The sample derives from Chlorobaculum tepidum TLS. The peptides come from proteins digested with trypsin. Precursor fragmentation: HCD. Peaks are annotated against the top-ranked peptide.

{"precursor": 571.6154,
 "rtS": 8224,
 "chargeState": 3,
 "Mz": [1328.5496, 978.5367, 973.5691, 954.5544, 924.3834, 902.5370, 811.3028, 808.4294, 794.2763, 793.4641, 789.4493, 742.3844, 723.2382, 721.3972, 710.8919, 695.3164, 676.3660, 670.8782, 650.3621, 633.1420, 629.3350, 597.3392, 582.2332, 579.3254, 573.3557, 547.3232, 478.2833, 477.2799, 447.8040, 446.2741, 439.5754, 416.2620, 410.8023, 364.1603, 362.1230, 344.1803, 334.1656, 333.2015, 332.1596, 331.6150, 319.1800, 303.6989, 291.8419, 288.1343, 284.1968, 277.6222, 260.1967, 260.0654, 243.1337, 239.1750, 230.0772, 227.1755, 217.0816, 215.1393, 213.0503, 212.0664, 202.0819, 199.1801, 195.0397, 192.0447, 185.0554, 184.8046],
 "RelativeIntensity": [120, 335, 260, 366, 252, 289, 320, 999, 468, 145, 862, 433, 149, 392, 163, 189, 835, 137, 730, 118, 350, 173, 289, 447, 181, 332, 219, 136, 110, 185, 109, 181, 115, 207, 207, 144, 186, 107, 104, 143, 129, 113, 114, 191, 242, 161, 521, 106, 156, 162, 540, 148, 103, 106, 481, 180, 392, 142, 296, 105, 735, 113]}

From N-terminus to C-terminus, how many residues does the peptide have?
Number of residues: 14.

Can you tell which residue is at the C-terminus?
Lysine (K).

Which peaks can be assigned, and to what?
789.4493 is y6; 676.3660 is y5; 230.0772 is b2; 260.1967 is y2; 213.0503 is b2-NH3; 794.2763 is b7-NH3; 742.3844 is y12(2+); 202.0819 is a2; 629.3350 is y10(2+); 547.3232 is y4; 811.3028 is b7; 902.5370 is y7; 582.2332 is int PEHM[Oxidation]A; 973.5691 is y8; 924.3834 is b8; 478.2833 is y8-H2O(2+); 362.1230 is b6-NH3(2+); 364.1603 is int PEH; 288.1343 is int TW; 695.3164 is int PEHM[Oxidation]AL; 446.2741 is y3; 212.0664 is b2-H2O; 597.3392 is y10-CH4SO(2+); 243.1337 is int LE; 723.2382 is b6-NH3; 227.1755 is int LL; 344.1803 is int LET; 199.1801 is int LL-CO; 215.1393 is int LE-CO

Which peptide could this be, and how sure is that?
DNPEHM[Oxidation]ALLETWLK
Confidence in the match: 0.99
Other candidates: none

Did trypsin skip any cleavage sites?
No missed cleavages.

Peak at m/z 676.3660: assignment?
That peak, m/z 676.3660, is y5: the last 5 residues (ETWLK), charge 1+.